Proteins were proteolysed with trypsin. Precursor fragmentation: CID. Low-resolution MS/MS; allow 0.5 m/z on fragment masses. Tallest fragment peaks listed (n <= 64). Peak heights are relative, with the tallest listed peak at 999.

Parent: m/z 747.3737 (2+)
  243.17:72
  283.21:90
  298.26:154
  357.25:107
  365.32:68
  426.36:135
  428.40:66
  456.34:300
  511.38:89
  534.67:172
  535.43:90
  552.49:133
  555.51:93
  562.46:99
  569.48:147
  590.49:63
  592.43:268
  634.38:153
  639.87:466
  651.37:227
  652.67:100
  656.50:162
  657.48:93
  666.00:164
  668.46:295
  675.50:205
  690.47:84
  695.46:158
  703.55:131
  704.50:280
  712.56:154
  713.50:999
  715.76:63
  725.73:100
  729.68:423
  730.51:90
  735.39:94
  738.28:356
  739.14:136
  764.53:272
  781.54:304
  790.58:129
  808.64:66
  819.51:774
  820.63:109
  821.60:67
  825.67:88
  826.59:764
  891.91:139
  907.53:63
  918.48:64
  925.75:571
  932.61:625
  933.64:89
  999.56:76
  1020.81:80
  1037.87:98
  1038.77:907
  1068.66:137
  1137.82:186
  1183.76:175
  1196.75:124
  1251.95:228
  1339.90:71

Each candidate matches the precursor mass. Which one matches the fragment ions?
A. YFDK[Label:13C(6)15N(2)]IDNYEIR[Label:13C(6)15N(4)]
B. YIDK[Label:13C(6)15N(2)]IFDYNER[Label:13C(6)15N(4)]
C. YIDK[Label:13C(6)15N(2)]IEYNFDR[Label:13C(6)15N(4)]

A fits best.

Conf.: near certain, 99%
Explained peaks:
  283.21 a2
  298.26 y2
  426.36 b3
  562.46 b4
  590.49 y4
  592.43 y9++
  666.00 y10++
  675.50 b5
  704.50 y5
  738.28 prec-H2O++
  790.58 b6
  819.51 y6
  820.63 y6 iso1
  932.61 y7
  933.64 y7 iso1
  1068.66 y8
  1183.76 y9
  1196.75 b9